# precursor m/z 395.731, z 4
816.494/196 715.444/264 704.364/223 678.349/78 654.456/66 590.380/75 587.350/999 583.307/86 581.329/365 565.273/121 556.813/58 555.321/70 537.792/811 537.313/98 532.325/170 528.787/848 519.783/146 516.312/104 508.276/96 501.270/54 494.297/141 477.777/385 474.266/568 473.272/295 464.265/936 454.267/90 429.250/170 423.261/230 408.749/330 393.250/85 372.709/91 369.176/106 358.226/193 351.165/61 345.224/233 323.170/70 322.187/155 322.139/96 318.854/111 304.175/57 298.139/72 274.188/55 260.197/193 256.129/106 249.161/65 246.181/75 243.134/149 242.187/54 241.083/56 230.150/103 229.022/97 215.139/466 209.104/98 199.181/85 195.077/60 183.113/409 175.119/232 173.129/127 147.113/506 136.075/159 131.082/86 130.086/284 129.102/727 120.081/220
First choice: RPTLSAPLARPTSGR (fairly high)
Chemical formula: C67H118N24O20; Calculated mass: 1578.8954 Da; Explained intensity: 11%; Cleavages seen: 8 of 14; Protein match: Dynamin-3 (DNM3, Q9UQ16); Protein positions: 779-793; Measured neutral mass: 1578.895 Da; Order not fixed by the main ion series: R1-L4, P11-G14
Interpreted peaks: 175.119: y1, 372.709: y7^2, 429.250: y8^2, 477.777: y9^2, 318.854: y9^3, 556.813: y11^2, 555.321: b5, 454.267: b9^2, 532.325: b10^2, 537.313: b5-H2O
Probably co-isolated: LEETKLEAVR, charge 3, m/z 396.56; its peaks: 243.134: b2, 274.188: y2, 345.224: y3, 474.266: y4, 587.350: y5, 715.444: y6, 816.494: y7

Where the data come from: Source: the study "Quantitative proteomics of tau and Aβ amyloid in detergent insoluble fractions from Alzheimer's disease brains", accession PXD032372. Organism of origin: Homo sapiens. Conditions of this sample: material: frontal cortex; clinical group: Alzheimer's disease. The proteins were cleaved with trypsin. Spectra were acquired by HCD fragmentation; the instrument was Orbitrap Eclipse.